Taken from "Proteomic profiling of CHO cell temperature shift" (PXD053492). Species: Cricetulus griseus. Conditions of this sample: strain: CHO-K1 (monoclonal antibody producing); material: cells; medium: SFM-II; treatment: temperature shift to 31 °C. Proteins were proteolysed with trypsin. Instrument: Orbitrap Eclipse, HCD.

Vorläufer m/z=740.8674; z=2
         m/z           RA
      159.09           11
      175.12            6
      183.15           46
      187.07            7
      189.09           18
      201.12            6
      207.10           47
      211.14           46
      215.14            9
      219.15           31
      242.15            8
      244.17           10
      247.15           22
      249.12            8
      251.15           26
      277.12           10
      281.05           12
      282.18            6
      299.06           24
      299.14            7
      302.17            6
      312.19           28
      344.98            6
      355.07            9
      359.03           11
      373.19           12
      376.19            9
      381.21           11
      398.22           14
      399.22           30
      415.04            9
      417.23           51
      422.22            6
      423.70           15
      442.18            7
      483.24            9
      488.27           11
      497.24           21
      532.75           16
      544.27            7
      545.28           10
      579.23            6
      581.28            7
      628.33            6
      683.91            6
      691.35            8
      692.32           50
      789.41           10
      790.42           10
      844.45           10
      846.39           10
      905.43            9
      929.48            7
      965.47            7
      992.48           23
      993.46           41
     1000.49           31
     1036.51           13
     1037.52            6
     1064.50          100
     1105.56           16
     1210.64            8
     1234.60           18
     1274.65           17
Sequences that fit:
* VFELSDVFYFSK: secure, 99%
Mods: none
Error: -5.6 ppm
Order not shown by the fragments: V1-F2, F10-K12
Marked peaks: [(219.15, "a_2"), (247.15, "b_2"), (376.19, "b_3"), (381.21, "y_3"), (544.27, "y_4"), (691.35, "y_5"), (790.42, "y_6"), (905.43, "y_7"), (992.48, "y_8"), (1105.56, "y_9"), (1234.60, "y_10")]